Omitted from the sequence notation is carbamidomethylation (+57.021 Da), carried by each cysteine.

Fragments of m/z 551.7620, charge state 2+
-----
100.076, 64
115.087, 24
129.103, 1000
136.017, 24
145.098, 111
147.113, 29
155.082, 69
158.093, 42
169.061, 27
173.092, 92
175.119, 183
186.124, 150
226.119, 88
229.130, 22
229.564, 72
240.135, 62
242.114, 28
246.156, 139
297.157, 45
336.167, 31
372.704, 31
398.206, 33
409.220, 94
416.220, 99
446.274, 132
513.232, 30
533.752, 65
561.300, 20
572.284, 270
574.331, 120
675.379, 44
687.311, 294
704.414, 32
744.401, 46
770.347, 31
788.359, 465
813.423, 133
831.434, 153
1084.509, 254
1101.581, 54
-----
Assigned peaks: 788.36 y(6)+, 687.31 y(5)+, 572.28 y(4)+, 175.12 y(1)+, 246.16 y(2)+, 409.22 y(3)+, 297.16 b(3)-H2O+, 158.09 y(1)-NH3+, 398.21 b(4)-H2O+, 770.35 y(6)-H2O+, 513.23 b(5)-H2O+, 169.06 b(2)-H2O+, 229.13 y(2)-NH3+
Sequence: EGKTDYYAR [0.99]
Chemical formula: C48H71N13O17
Calculated mass: 1101.5091 Da
Explained intensity: 36%
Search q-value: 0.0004
From protein: Large ribosomal subunit protein uL18 (Rpl5, P47962)
Taxon: Mus musculus
Observed mass: 1101.509 Da

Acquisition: The specimen is from Mus musculus. Proteolysis was carried out with trypsin. MS/MS acquired on Q Exactive HF. Fragment m/z values are singly charged equivalents where a charge could be assigned, and as recorded otherwise.